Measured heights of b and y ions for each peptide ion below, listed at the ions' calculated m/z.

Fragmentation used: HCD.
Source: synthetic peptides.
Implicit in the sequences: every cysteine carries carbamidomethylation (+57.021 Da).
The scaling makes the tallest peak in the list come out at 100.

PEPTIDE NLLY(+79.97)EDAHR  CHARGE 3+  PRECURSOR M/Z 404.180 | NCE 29
156.593  13 [y2(2+)]
175.119  56 [y1]
192.111  33 [y3(2+)]
228.134  13 [b2]
249.625  3 [y4(2+)]
312.178  36 [y2]
314.146  6 [y5(2+)]
341.218  2 [b3]
383.215  54 [y3]
435.661  100 [y6(2+)]
492.203  72 [y7(2+)]
498.242  46 [y4]
548.745  4 [y8(2+)]
627.284  58 [y5]
870.314  52 [y6]

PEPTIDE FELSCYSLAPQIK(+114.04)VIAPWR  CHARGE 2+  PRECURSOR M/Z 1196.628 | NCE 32
175.119  3 [y1]
277.118  14 [b2]
390.202  6 [b3]
458.251  20 [y3]
477.234  2 [b4]
529.288  15 [y4]
642.372  9 [y5]
661.391  3 [y10(2+)]
741.441  7 [y6]
983.578  9 [y7]
1071.482  3 [b9]
1096.663  5 [y8]
1321.774  100 [y10]
1392.811  33 [y11]
1505.895  11 [y12]
1592.927  11 [y13]
1755.990  4 [y14]

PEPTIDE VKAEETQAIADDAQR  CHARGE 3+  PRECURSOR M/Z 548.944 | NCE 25
175.119  2 [y1]
228.171  2 [b2]
302.638  1 [y5(2+)]
303.178  2 [y2]
338.156  5 [y6(2+)]
374.215  6 [y3]
393.703  11 [b7(2+)]
394.698  9 [y7(2+)]
428.250  2 [b4]
429.222  21 [b8(2+)]
430.217  2 [y8(2+)]
485.764  5 [b9(2+)]
489.242  15 [y4]
521.282  2 [b10(2+)]
557.293  2 [b5]
604.269  44 [y5]
658.341  3 [b6]
675.306  100 [y6]
773.379  1 [y14(2+)]
786.399  13 [b7]
788.390  23 [y7]
857.436  57 [b8]
859.427  15 [y8]
970.520  8 [b9]

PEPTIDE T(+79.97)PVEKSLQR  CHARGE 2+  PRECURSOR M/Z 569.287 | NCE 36
175.119  12 [y1]
303.178  3 [y2]
316.198  1 [y5(2+)]
380.719  2 [y6(2+)]
416.262  4 [y3]
430.253  5 [y7(2+)]
478.780  39 [y8(2+)]
503.294  27 [y4]
631.389  27 [y5]
760.431  100 [y6]
859.500  23 [y7]
956.552  20 [y8]

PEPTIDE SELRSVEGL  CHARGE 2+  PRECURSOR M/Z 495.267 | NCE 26
132.102  29 [y1]
189.123  66 [y2]
217.082  25 [b2]
318.166  7 [y3]
330.166  1 [b3]
336.687  1 [b6(2+)]
401.209  5 [b7(2+)]
429.719  4 [b8(2+)]
486.267  10 [b4]
573.299  5 [b5]
660.367  13 [y6]
672.367  40 [b6]
773.452  45 [y7]
801.410  100 [b7]
858.432  50 [b8]
902.494  2 [y8]

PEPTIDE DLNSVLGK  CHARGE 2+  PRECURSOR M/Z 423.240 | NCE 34
147.113  49 [y1]
204.134  99 [y2]
229.118  41 [b2]
317.218  100 [y3]
343.161  7 [b3]
365.727  8 [y7(2+)]
416.287  18 [y4]
430.193  3 [b4]
503.319  40 [y5]
617.362  92 [y6]
730.446  1 [y7]

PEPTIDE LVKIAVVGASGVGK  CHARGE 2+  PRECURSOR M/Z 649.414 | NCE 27
147.113  6 [y1]
204.134  12 [y2]
213.160  9 [b2]
303.203  2 [y3]
341.255  16 [b3]
360.224  6 [y4]
447.256  7 [y5]
454.339  41 [b4]
518.293  5 [y6]
525.376  14 [b5]
543.338  100 [y12(2+)]
575.315  38 [y7]
592.872  7 [y13(2+)]
624.444  13 [b6]
674.383  37 [y8]
723.513  12 [b7]
773.452  39 [y9]
780.534  3 [b8]
844.489  85 [y10]
851.571  2 [b9]
938.603  2 [b10]
957.573  56 [y11]
1085.668  17 [y12]
1094.693  3 [b12]

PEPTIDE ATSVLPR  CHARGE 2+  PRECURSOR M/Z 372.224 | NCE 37
173.092  20 [b2]
175.119  62 [y1]
272.172  83 [y2]
385.256  73 [y3]
484.324  45 [y4]
571.356  100 [y5]
672.404  6 [y6]

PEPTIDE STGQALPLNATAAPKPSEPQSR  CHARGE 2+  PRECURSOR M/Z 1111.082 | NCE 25
175.119  4 [y1]
262.151  4 [y2]
374.167  4 [b4]
445.204  17 [b5]
487.262  44 [y4]
558.288  41 [b6]
584.309  3 [y11(2+)]
616.305  4 [y5]
768.425  7 [b8]
800.390  79 [y7]
832.442  100 [y16(2+)]
882.468  8 [b9]
888.984  23 [y17(2+)]
924.502  14 [y18(2+)]
928.485  5 [y8]
953.505  13 [b10]
988.532  4 [y19(2+)]
1017.042  9 [y20(2+)]
1025.537  84 [y9]
1054.553  6 [b11]
1096.575  43 [y10]
1125.590  13 [b12]
1167.612  13 [y11]
1196.627  35 [b13]
1268.659  17 [y12]
1339.696  12 [y13]
1421.775  12 [b15]
1453.739  9 [y14]
1566.823  6 [y15]
1605.859  3 [b17]
1663.876  80 [y16]
1734.902  17 [b18]
1776.960  3 [y17]
1847.997  4 [y18]

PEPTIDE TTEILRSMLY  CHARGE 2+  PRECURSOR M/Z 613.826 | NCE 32
182.081  71 [y1]
203.103  30 [b2]
295.165  25 [y2]
332.145  13 [b3]
426.206  11 [y3]
669.339  21 [y5]
714.414  8 [b6]
782.423  44 [y6]
801.446  13 [b7]
895.507  49 [y7]
932.487  44 [b8]
1024.550  100 [y8]
1045.571  31 [b9]
1125.597  5 [y9]